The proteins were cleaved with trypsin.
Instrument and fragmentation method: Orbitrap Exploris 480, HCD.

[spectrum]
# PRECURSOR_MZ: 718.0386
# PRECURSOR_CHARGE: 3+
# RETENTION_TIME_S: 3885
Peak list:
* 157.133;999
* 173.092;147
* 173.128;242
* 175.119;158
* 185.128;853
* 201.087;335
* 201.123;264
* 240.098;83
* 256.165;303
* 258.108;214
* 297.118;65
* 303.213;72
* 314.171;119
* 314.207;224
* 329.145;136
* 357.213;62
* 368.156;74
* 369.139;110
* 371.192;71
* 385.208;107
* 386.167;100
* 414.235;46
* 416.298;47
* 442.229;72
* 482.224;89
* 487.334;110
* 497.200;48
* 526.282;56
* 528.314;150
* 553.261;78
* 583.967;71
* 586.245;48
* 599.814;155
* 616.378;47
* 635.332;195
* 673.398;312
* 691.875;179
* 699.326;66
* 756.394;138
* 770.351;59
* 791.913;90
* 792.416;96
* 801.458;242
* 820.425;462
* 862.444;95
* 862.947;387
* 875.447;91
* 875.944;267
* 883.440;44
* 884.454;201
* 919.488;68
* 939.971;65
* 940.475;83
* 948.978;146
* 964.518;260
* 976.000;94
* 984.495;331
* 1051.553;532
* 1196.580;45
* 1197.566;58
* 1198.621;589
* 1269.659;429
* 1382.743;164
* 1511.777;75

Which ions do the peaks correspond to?
y1 at 175.12, y2 at 303.21, y3 at 416.30, y4 at 487.33, y5 at 616.38, y6 at 673.40, y7 at 801.46, y8 at 964.52, y9 at 1051.55, y9^2 at 526.28, y10 at 1198.62, y10^2 at 599.81, y11 at 1269.66, y11^2 at 635.33, y12 at 1382.74, y12^2 at 691.88, y13 at 1511.78, y13^2 at 756.39, y14^2 at 791.91, y15^2 at 820.43, y16^2 at 884.45, y17^2 at 948.98, y18^2 at 984.50, b2 at 185.13, b3 at 256.17, b4 at 385.21, y16-H2O^2 at 875.45, y16-NH3^2 at 875.94, y17-H2O^2 at 939.97, b6-NH3 at 553.26, a2 at 157.13, a4 at 357.21, internal-AE-CO at 173.09, internal-AE at 201.09, internal-EQ-H2O at 240.10, internal-EQ at 258.11, internal-LAE at 314.17, internal-AEQ at 329.15, internal-GAEL at 371.19, internal-AEQG at 386.17, internal-LAEQ at 442.23, y14^2 isotope at 792.42, y17-H2O^2 isotope at 940.48

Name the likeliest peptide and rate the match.
ALAEQGAELAFSYQGEALKR
Assignment confidence: confident, 99%

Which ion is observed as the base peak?
m/z 157.133 represents a2, namely the first 2 residues (AL), charge 1+, minus CO.

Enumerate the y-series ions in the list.
y1, y2, y3, y4, y5, y6, y7, y8, y9, y10, y11, y12, y13, y14, y15, y16, y17 and y18.

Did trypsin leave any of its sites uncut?
No cut occurred after K19, so the count is 1.